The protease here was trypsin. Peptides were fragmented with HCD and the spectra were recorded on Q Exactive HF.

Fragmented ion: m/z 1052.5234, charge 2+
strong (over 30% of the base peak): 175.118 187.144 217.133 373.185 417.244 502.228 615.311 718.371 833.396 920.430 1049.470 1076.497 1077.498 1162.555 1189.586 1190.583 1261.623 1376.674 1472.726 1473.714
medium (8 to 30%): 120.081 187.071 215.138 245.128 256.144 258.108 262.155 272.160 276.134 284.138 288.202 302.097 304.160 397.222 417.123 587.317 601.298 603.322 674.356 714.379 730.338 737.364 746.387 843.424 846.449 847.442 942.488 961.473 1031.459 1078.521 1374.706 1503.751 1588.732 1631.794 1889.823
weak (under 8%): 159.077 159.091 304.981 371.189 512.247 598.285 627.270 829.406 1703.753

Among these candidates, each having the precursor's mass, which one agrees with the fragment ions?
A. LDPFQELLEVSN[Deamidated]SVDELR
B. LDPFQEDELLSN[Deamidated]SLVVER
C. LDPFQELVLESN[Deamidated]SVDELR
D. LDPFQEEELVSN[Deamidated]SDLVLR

Candidate C: LDPFQELVLESN[Deamidated]SVDELR. Series b and y, matched ions: 14 for A, 7 for B, 17 for C and 7 for D.

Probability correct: 0.99
Peak identities:
| m/z | ion |
|---|---|
| 175.118 | y1 |
| 288.202 | y2 |
| 417.244 | y3 |
| 718.371 | y6 |
| 833.396 | y7 |
| 920.430 | y8 |
| 1049.470 | y9 |
| 1162.555 | y10 |
| 1261.623 | y11 |
| 1374.706 | y12 |
| 1503.751 | y13 |
| 1631.794 | y14 |
| 601.298 | b5 |
| 730.338 | b6 |
| 843.424 | b7 |
| 942.488 | b8 |
| 1473.714 | b13 |
| 1031.459 | y9-H2O |
| 217.133 | PF-CO internal |
| 245.128 | PF internal |
| 258.108 | QE internal |
| 276.134 | FQ internal |
| 371.189 | QEL internal |
| 373.185 | PFQ internal |
| 502.228 | PFQE internal |
| 615.311 | PFQEL internal |
| 714.379 | PFQELV internal |
| 120.081 | Imm-F |